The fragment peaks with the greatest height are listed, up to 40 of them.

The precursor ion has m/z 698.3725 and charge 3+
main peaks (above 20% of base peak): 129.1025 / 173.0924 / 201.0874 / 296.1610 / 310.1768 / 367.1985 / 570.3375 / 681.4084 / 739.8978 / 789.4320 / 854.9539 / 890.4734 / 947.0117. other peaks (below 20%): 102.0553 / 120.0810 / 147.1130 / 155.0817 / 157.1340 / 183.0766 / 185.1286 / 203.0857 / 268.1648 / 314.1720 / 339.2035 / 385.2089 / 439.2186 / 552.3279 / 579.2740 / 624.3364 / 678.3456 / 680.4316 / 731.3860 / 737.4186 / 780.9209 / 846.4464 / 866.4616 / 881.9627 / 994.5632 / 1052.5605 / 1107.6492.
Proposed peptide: EALAMVNEQLKEIGKEYK 99%
Modifications: none
Calculated mass: 2092.0874 Da
Precursor error: +3.9 ppm
Intensity explained: 81%
Bonds covered: 13 of 17
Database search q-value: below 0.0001
Protein: H(2)/formate:CoB-CoM heterodisulfide,ferredoxin reductase subunit B2 (hdrB2, Q6LYD8)
Organism: Methanococcus maripaludis
Fragment matches:
mz,ion
102.0553,a1
129.1025,y1-H2O
147.1130,y1
157.1340,int AL-CO
173.0924,a2
183.0766,b2-H2O
185.1286,int AL
201.0874,b2
203.0857,int AM
296.1610,b3-H2O
310.1768,y2
314.1720,b3
367.1985,b4-H2O
385.2089,b4
439.2186,y3
624.3364,y5
731.3860,y12-NH3^2
737.4186,y6
739.8978,y12^2
780.9209,y13-NH3^2
789.4320,y13^2
846.4464,y14-NH3^2
854.9539,y14^2
866.4616,y7
881.9627,y15-NH3^2
890.4734,y15^2
947.0117,y16^2
994.5632,y8
1107.6492,y9

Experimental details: Organisms in this study: Nitratidesulfovibrio vulgaris str. Hildenborough and Methanococcus maripaludis S2. Protein digestion was performed with trypsin. Spectra were recorded on Orbitrap Exploris 480 using HCD fragmentation.